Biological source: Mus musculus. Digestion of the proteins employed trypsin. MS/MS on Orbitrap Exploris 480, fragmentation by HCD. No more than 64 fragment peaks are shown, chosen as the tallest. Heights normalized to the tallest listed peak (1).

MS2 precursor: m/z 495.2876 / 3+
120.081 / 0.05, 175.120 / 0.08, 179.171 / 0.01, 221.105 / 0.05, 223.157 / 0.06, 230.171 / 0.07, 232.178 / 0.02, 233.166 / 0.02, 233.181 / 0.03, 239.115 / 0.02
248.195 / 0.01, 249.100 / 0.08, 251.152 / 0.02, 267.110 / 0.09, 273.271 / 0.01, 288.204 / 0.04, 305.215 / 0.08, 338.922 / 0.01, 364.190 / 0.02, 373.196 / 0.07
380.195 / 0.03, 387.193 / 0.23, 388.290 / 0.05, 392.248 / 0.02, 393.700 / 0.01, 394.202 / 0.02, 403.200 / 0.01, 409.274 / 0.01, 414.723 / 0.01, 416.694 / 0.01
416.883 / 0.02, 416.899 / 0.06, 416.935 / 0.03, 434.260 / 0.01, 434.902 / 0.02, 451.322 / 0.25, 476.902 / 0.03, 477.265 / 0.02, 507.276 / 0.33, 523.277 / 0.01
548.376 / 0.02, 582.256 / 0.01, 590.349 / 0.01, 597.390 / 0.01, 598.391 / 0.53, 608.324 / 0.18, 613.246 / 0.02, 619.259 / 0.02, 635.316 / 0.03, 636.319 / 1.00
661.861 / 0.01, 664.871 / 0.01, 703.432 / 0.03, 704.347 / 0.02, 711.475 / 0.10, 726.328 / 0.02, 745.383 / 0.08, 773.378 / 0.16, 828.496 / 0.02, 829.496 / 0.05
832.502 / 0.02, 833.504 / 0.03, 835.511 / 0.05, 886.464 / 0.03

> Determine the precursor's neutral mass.
That works out to 1482.841 Da: (m/z − 1.00728) × 3.

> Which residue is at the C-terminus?
Lysine, i.e. K.

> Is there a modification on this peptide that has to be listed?
Yes, the following: a TMTpro tag on the N-terminus and a TMTpro tag on K7.

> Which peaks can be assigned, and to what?
imm F	120.081
int(HI-CO)	223.157
int(EH-CO)	239.115
int(EH-H2O)	249.100
int(HI)	251.152
int(EH)	267.110
intact tag	305.215
int(EHI)	380.195
b4^2+	387.193
b1	392.248
y1	451.322
b2	507.276
y2	598.391
a3	608.324
b3	636.319
y3	711.475
a4	745.383
b4	773.378
b5	886.464

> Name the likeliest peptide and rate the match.
- [TMTpro]-SDEHIFK[TMTpro] [high, 98%]

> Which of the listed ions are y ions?
y1, y2 and y3.